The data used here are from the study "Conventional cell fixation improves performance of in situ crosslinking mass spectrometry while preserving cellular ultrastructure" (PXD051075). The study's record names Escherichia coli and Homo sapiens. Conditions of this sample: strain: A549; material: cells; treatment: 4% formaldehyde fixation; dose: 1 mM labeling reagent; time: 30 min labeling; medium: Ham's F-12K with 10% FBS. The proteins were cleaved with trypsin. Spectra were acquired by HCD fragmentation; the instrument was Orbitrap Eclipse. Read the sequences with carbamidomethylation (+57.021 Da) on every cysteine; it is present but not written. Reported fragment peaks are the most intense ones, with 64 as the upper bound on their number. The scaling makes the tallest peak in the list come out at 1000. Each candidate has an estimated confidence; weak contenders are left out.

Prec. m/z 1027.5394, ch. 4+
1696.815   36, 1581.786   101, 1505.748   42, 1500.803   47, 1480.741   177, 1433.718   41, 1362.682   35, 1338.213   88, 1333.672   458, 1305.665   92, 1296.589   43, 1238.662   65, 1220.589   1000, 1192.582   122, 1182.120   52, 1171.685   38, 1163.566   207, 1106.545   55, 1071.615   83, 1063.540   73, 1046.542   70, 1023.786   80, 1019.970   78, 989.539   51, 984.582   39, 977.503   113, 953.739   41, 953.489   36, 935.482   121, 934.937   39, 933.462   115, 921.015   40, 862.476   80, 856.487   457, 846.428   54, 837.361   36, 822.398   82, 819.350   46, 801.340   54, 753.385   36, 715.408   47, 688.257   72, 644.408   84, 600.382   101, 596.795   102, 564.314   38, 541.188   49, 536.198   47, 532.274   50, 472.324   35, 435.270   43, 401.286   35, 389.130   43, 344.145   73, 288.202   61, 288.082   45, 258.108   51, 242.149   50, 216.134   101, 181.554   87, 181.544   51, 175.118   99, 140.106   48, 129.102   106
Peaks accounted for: 175.118 = y1, 288.202 = y2, 435.270 = b3, 532.274 = b8^2+, 564.314 = b4, 596.795 = b9^2+, 644.408 = y6, 822.398 = b6, 856.487 = y8, 935.482 = b7, 984.582 = y9, 1063.540 = b8, 1071.615 = y10, 1192.582 = b9, 1305.665 = b10, 1433.718 = b11
Putative peptide: K(prop)LHEEEIQELQAQIQEQHVQIDVDVSKPDLTAALR, outside chance, 35%
Neutral mass: 4106.128 Da